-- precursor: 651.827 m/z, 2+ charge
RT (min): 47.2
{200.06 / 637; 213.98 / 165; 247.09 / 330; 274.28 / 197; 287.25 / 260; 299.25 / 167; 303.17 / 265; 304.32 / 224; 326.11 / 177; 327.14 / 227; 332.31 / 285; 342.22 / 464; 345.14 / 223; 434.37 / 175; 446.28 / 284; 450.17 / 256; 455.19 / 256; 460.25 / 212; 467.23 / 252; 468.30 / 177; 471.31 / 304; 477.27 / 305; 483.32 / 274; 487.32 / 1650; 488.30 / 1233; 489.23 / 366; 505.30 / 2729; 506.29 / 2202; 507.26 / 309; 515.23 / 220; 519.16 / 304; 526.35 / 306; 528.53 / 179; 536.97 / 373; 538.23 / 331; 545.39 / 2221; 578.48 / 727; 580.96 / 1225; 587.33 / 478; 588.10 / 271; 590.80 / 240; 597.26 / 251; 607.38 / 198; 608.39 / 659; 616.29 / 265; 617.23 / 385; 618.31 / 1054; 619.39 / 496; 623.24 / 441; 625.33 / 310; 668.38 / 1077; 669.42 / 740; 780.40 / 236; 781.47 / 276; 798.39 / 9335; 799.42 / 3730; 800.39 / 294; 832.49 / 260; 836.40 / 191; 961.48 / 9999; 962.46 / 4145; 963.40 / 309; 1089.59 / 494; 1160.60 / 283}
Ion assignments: 467.23 y3; 538.23 y4; 798.39 y6; 961.48 y7; 1089.59 y8; 545.39 y8^2+; 1160.60 y9; 580.96 y9^2+; 616.29 y10^2+; 342.22 b4; 505.30 b5; 668.38 b6; 836.40 b8; 287.25 y2-17; 450.17 y3-17; 617.23 y5-18; 618.31 y5-17; 780.40 y6-18; 781.47 y6-17; 487.32 b5-18; 477.27 a5; 619.39 y5-17 isotope; 799.42 y6 isotope; 962.46 y7 isotope
Sequences that fit:
- AAAKYYPAYRE (99%)
Modified residues: none
Chemical formula: C61H87N15O17
Organism: Schizosaccharomyces pombe
Stretches of unproven order: Y9-E11

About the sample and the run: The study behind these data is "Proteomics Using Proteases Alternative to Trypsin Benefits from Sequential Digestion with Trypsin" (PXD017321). This one is from Schizosaccharomyces pombe OY26. Recorded for this sample: strain: oy26; material: whole cell lysate; extract: in-gel digest with GluC. The protease here was Glu-C. Mass spectrometer: LTQ Orbitrap Elite. Fragmentation method: CID. MS2 resolution: low (0.5 m/z tolerance).